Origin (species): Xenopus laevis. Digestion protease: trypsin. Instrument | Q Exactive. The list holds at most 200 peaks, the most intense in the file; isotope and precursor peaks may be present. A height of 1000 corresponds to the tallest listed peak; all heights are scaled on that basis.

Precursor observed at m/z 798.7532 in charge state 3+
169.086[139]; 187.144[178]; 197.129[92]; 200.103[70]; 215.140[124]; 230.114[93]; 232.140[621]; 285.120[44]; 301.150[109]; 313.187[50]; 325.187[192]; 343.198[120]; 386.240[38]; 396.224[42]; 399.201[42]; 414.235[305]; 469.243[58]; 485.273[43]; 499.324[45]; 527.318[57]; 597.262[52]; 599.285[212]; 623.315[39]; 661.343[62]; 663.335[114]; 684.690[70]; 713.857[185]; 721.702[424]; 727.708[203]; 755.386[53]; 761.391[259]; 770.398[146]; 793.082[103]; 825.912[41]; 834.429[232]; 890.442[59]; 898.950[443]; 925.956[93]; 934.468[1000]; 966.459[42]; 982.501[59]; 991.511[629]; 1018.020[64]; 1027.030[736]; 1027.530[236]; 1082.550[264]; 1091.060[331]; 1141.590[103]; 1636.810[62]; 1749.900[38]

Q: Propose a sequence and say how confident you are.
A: LTQALAEQLTKPARFEYSN(deam)GR
Estimated probability: 0.99

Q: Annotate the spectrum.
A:
187.144  a2
197.129  b2-H2O
200.103  int(QA)
215.140  b2
230.114  int(TQ)
232.140  y2
301.150  int(TQA)
313.187  int(QAL)
325.187  b3-H2O
343.198  b3
386.240  a4
396.224  b4-H2O
414.235  b4
499.324  a5
527.318  b5
597.262  y5
599.285  y10^2+
663.335  y11^2+
684.690  y18^3+
713.857  y12^2+
761.391  y13-H2O^2+
770.398  y13^2+
793.082  p-NH3^3+
825.912  y14-NH3^2+
834.429  y14^2+
890.442  y15-NH3^2+
898.950  y15^2+
925.956  y16-NH3^2+
934.468  y16^2+
982.501  y17-NH3^2+
1018.020  y18-NH3^2+